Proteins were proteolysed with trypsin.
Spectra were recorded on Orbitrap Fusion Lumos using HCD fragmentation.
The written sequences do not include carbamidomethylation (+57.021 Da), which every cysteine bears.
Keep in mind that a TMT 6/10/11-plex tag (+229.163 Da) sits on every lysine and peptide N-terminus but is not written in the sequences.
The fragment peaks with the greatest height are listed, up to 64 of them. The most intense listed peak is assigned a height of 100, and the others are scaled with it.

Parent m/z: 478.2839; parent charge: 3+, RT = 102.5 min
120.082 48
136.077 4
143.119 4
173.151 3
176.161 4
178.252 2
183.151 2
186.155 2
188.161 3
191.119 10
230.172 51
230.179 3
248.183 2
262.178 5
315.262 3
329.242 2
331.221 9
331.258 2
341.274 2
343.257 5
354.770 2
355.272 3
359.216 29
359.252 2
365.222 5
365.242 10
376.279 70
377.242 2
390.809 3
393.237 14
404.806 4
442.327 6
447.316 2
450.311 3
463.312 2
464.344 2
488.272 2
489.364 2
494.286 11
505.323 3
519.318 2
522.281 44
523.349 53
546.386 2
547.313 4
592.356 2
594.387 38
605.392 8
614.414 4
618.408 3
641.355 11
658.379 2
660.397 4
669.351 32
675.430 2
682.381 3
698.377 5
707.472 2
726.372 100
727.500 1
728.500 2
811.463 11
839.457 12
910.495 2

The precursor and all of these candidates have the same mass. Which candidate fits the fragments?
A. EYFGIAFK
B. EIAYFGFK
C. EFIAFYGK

Selected: A, EYFGIAFK.

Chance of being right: 99%
Matched peaks: Imm-F = 120.082 | Imm-Y = 136.077 | cleaved tag = 230.172 | y2^2 = 262.178 | a1 = 331.221 | b1 = 359.216 | y1-NH3 = 359.252 | y1 = 376.279 | a2 = 494.286 | b2 = 522.281 | y2 = 523.349 | y3 = 594.387 | a3 = 641.355 | b3 = 669.351 | a4 = 698.377 | y4 = 707.472 | b4 = 726.372 | a5 = 811.463 | b5 = 839.457 | b6 = 910.495